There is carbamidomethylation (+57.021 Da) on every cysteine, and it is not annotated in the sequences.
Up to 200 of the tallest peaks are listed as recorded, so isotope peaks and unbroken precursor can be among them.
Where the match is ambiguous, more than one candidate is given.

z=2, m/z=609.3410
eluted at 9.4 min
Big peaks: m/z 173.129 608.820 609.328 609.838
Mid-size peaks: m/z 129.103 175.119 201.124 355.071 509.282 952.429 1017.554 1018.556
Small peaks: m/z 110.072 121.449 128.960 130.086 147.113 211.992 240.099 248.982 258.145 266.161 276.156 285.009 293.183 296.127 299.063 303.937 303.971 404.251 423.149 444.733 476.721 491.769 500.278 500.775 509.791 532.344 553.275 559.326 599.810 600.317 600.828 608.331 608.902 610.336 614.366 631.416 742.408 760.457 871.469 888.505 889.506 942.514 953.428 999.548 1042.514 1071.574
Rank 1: TVEQEVKKEK
Posterior probability: 0.99
PTMs: none
Explained intensity: 34%
Protein match: Triadin (Trdn, E9Q9K5)
Position in protein: 446-455
Precursor neutral mass: 1216.667 Da
Order not fixed by the main ion series: T1-V2
Marked peaks: 147.113 y1, 276.156 y2, 404.251 y3, 532.344 y4, 631.416 y5, 760.457 y6, 888.505 y7, 1017.554 y8, 509.282 y8²⁺, 201.124 b2, 942.514 b8, 1071.574 b9, 129.103 y1-H2O, 130.086 y1-NH3, 258.145 y2-H2O, 999.548 y8-H2O, 500.278 y8-H2O²⁺, 173.129 a2, 600.828 p-NH3²⁺, 500.775 y8-H2O²⁺+i, 889.506 y7+i, 1018.556 y8+i

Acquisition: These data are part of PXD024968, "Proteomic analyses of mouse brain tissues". Species: Mus musculus. The digestion used trypsin. Run on Q Exactive HF, fragmented with HCD.